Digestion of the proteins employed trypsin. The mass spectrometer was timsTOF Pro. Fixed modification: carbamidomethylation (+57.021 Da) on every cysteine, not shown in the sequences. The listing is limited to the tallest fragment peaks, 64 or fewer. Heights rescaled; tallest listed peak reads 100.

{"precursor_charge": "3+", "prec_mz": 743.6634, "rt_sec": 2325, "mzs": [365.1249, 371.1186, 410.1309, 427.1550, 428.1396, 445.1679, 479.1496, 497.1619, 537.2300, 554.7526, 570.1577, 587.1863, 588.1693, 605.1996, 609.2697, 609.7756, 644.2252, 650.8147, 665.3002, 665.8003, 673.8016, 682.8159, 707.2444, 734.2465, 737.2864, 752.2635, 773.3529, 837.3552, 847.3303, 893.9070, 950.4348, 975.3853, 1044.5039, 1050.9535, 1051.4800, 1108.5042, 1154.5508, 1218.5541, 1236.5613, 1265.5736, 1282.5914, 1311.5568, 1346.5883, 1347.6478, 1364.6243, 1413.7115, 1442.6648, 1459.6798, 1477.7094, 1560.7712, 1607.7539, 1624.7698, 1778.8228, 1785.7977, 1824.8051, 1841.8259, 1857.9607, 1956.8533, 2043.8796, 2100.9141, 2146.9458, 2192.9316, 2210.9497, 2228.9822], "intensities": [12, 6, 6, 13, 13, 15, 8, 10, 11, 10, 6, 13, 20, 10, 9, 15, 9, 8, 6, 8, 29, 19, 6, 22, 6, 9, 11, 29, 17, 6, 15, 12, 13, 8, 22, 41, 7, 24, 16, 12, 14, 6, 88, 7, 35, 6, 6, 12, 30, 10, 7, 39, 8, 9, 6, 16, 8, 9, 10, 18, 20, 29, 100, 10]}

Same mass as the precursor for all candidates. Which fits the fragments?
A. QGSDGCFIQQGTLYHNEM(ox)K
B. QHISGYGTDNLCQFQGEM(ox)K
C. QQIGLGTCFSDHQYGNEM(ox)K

Option A: QGSDGCFIQQGTLYHNEM(ox)K.

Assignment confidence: firm, 99%
Peaks accounted for: int GCF = 365.1249 | b4-NH3 = 371.1186 | b5-H2O = 427.1550 | b5-NH3 = 428.1396 | b5 = 445.1679 | y4 = 537.2300 | y9^2+ = 554.7526 | b6-H2O = 587.1863 | b6-NH3 = 588.1693 | b6 = 605.1996 | y10-H2O^2+ = 609.7756 | y11-CH4SO^2+ = 650.8147 | y11-H2O^2+ = 673.8016 | y11^2+ = 682.8159 | b7-H2O = 734.2465 | b7 = 752.2635 | y6-CH4SO = 773.3529 | y6 = 837.3552 | b8-H2O = 847.3303 | y7 = 950.4348 | b9-H2O = 975.3853 | y9-CH4SO = 1044.5039 | y18^2+ = 1050.9535 | y8 = 1051.4800 | y9 = 1108.5042 | y10-H2O = 1218.5541 | y10 = 1236.5613 | y11 = 1364.6243 | y12-CH4SO = 1413.7115 | y12-H2O = 1459.6798 | y12 = 1477.7094 | y13-CH4SO = 1560.7712 | y13-NH3 = 1607.7539 | y13 = 1624.7698 | y15-NH3 = 1824.8051 | y15 = 1841.8259 | y16 = 1956.8533 | y17 = 2043.8796 | y18 = 2100.9141